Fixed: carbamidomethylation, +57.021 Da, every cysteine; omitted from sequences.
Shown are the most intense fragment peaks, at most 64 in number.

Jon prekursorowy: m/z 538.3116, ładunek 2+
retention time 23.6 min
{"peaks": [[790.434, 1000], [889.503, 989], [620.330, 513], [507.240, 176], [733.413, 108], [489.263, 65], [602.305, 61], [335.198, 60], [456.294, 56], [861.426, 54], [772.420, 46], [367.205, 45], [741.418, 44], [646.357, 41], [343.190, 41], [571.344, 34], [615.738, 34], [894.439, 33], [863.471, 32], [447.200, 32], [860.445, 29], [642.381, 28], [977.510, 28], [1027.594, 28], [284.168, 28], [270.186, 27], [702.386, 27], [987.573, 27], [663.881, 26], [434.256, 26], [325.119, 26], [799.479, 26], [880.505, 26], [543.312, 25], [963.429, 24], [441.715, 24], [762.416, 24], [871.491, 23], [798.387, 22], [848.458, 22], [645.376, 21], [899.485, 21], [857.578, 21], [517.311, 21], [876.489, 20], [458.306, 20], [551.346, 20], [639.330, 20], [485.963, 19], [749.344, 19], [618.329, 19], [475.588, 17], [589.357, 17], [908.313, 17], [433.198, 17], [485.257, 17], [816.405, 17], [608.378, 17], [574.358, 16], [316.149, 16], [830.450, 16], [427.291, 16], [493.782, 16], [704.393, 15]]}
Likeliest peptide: SVVGILGDSTK
Chance of being right: 90%
Mods: none; Theoretical neutral mass: 1074.5921 Da; Precursor error: +15.4 ppm; Matched intensity: 69%; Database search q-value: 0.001; Residues whose order the peaks leave open: S1-V2, G7-D8, S9-K11
Peak identities: y8 = 790.434, y9 = 889.503, y6 = 620.330, y5 = 507.240, y7 = 733.413, y3 = 335.198, y8-H2O = 772.420, y7++ = 367.205, b8 = 741.418, y9-H2O = 871.491, y4-NH3 = 433.198, b7-H2O = 608.378

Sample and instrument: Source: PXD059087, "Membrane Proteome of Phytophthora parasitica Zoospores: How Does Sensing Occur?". The biological material was derived from Phytophthora nicotianae. The sample: material: zoospore flagella membrane fraction; time: zoospore stage; medium: V8 liquid medium, then 2% water agar for 7 days, zoospores released in water; extract: membrane-enriched (Mem-PER), SDS-PAGE gel band in-gel tryptic digest. The enzyme used for digestion was trypsin. The mass spectrometer used for acquisition was timsTOF Pro.